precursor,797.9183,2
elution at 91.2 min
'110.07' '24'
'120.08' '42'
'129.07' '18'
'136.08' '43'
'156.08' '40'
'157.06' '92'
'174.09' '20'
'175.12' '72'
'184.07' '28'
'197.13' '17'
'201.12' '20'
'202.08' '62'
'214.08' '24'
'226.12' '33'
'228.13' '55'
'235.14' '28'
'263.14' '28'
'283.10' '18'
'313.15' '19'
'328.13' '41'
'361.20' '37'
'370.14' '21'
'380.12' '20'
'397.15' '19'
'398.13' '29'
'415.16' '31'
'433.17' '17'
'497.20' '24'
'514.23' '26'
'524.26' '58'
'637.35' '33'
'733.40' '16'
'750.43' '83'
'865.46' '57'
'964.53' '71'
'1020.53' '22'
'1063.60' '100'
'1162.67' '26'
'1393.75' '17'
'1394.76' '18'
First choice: (+57.02)-GSSGSVVVDLLYWR (prob. 70%)
Peaks accounted for:
1063.60 → y_8
750.43 → y_5
175.12 → y_1
964.53 → y_7
202.08 → b_2
524.26 → y_3
865.46 → y_6
136.08 → Imm-Y
328.13 → b_4-H2O
361.20 → y_2
637.35 → y_4
415.16 → b_5-H2O
184.07 → b_2-H2O
1162.67 → y_9
514.23 → b_6-H2O
174.09 → a_2
1394.76 → y_12 iso1
433.17 → b_5
1393.75 → y_12
733.40 → y_5-NH3

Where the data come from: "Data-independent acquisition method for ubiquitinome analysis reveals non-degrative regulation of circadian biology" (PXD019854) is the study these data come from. The sample was taken from Homo sapiens. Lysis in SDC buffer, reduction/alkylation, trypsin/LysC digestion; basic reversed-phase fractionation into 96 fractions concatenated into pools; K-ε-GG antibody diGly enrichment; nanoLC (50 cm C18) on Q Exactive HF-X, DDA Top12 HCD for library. Experimental condition: strain: U2OS; material: cells; treatment: MG132 (proteasome inhibitor); dose: 10 µM; time: 4 h; medium: DMEM with 10% fetal bovine serum; extract: diGly (K-ε-GG) antibody enrichment; fraction: pool P1. The proteins underwent trypsin digestion. These are HCD spectra.